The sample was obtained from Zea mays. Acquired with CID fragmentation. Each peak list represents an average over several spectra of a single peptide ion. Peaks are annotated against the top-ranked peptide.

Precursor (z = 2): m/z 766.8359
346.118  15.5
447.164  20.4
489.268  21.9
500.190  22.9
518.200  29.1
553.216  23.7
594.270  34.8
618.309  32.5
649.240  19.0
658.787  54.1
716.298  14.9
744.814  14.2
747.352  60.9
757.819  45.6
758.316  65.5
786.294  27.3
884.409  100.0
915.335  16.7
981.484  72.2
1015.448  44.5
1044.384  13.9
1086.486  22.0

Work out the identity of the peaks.
mz,ion
884.409,y(7)
758.316,precursor-NH3^2
747.352,y(6)
658.787,y(11)^2
757.819,precursor-H2O^2
1015.448,y(8)
594.270,y(10)^2
618.309,y(5)
518.200,b(5)
786.294,b(7)
500.190,b(5)-H2O
1086.486,y(9)
489.268,y(4)
447.164,b(4)
649.240,b(6)
915.335,b(8)
346.118,b(3)
716.298,y(12)^2
1044.384,b(9)

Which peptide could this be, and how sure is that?
TDETAMHEELSNR
Probability: 0.99

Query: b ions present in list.
b3, b4, b5, b6, b7, b8 and b9.

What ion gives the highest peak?
At m/z 884.409: y(7), corresponding to the last 7 residues (HEELSNR), charge 1+.